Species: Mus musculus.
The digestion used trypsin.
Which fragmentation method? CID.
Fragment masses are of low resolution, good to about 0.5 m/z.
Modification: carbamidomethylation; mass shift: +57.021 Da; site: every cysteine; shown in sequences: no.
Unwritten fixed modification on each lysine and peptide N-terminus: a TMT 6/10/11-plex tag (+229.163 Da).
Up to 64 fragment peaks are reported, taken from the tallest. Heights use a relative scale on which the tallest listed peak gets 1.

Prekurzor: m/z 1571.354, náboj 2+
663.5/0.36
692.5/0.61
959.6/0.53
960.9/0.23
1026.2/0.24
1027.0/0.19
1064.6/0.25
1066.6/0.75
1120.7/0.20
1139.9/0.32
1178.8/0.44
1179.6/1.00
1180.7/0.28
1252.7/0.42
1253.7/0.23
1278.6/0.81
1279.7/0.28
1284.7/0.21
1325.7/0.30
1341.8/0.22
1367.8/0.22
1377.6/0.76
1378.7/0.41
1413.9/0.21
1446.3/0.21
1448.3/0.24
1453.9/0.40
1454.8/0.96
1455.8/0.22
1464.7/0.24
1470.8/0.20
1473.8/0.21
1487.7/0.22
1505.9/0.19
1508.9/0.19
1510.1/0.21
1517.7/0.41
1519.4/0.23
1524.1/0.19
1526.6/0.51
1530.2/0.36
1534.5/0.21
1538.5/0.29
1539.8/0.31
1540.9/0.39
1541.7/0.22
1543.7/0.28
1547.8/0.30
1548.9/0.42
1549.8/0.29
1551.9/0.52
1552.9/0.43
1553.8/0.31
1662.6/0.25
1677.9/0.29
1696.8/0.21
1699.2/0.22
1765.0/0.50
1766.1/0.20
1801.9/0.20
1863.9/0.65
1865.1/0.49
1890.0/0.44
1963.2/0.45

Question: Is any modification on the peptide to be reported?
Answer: Negative.

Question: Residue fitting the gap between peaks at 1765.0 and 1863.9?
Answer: The distance between the peaks is 98.9, which fits the residue mass of valine (V), 99.1.

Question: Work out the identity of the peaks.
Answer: 663.5 is y3 | 692.5 is b4 | 1066.6 is b7 | 1139.9 is y7 | 1179.6 is b8 | 1180.7 is b8 M+1 | 1252.7 is y8 | 1253.7 is y8 M+1 | 1278.6 is b9 | 1279.7 is b9 M+1 | 1367.8 is y9 | 1377.6 is b10 | 1378.7 is b10 M+1 | 1464.7 is b11 | 1677.9 is y12 | 1765.0 is y13 | 1766.1 is y13 M+1 | 1863.9 is y14 | 1890.0 is b15 | 1963.2 is y15

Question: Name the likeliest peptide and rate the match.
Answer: YSPDCTIIVVSNPVDILTYVTWK
Estimated confidence: confident
Lower-ranked matches: -